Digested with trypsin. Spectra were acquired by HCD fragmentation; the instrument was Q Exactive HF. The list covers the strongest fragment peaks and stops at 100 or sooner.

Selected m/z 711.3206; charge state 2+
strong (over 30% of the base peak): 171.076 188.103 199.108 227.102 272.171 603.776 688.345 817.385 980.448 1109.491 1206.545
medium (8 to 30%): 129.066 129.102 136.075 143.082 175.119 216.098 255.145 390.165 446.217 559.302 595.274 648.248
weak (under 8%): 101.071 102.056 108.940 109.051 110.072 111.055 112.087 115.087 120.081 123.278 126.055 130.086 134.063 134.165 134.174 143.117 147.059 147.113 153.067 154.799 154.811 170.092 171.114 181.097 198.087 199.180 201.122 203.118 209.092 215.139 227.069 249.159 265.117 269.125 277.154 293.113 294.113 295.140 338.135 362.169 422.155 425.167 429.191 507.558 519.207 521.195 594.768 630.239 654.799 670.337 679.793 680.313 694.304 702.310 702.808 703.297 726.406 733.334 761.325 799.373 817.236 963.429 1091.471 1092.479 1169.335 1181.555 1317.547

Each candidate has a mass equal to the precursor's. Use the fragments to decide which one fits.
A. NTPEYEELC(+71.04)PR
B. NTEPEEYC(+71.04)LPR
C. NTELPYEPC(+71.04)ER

A, peptide NTPEYEELC(+71.04)PR. Matched b and y ions stand at 11 for A, 7 for B and 4 for C.

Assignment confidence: 99%
Marked peaks:
mz,ion
102.056,imm(E)
112.087,imm(R-NH3)
136.075,imm(Y)
171.114,internal TP-CO
175.119,y1
181.097,internal TP-H2O
188.103,a2
198.087,b2-H2O
199.108,internal TP
209.092,internal PE-H2O
216.098,b2
227.102,internal PE
255.145,y2-NH3
265.117,internal EY-CO
272.171,y2
293.113,internal EY
295.140,b3-H2O
390.165,internal PEY
422.155,internal EYE
425.167,b4-NH3
429.191,y3-NH3
446.217,y3
519.207,internal PEYE
559.302,y4
594.768,y9-H2O^2
595.274,y9-H2O^2+i
603.776,y9^2
648.248,internal PEYEE
670.337,y5-H2O
688.345,y5
702.310,precursor-H2O^2
702.808,precursor-NH3^2
799.373,y6-H2O
817.385,y6
963.429,y7-NH3
980.448,y7
1109.491,y8
1206.545,y9